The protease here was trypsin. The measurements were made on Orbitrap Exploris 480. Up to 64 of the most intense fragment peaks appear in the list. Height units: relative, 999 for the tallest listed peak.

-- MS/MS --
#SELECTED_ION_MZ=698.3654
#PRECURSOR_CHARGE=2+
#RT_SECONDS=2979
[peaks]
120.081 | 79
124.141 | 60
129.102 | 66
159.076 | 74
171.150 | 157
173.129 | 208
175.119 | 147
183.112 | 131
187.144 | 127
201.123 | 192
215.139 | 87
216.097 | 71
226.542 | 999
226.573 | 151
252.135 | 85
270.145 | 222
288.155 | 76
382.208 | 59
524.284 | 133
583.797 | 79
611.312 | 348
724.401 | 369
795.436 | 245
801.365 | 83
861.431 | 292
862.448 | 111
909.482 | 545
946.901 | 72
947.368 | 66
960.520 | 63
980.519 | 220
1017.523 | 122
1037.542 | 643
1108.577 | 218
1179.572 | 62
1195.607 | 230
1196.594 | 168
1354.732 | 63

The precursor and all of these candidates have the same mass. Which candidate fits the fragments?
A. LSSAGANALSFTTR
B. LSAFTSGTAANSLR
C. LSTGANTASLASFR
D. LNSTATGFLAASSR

The peptide is LSSAGANALSFTTR (A).

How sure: very strong, 99%
Fragment assignments:
y10: 1037.542
y8: 909.482
y6: 724.401
y5: 611.312
y7: 795.436
y12: 1195.607
b3-H2O: 270.145
y9: 980.519
y11: 1108.577
a2: 173.129
b2: 201.123
y1: 175.119
y4: 524.284
b2-H2O: 183.112
imm. F: 120.081
b3: 288.155
internal-SA: 159.076
internal-SAG: 216.097